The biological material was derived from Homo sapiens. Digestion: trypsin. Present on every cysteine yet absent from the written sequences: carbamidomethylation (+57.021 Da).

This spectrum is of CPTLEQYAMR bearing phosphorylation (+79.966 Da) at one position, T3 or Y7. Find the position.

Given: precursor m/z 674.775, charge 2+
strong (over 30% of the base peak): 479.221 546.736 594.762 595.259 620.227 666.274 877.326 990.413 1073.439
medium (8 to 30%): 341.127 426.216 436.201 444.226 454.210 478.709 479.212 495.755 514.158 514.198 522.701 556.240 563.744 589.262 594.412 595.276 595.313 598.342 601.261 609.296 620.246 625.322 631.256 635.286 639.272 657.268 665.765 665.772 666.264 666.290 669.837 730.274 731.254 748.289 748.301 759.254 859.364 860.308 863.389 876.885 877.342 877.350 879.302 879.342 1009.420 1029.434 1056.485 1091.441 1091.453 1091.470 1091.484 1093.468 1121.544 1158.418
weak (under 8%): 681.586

The location is Y7: CPTLEQY[Phospho]AMR. A modification at Y7 accounts for y4 at 620.227, y6 at 877.326 and y7 at 990.413, whereas one at T3 does not.

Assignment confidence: 99%
Peak identities: 620.227 = y4, 748.289 = y5, 877.326 = y6, 990.413 = y7, 1091.453 = y8, 594.762 = y9²⁺, 601.261 = b5, 731.254 = y5-NH3, 860.308 = y6-NH3, 1073.439 = y8-H2O, 341.127 = b3-H2O, 454.210 = b4-H2O, 665.772 = parent-H2O²⁺, 666.264 = parent-NH3²⁺, 595.259 = y9²⁺ iso1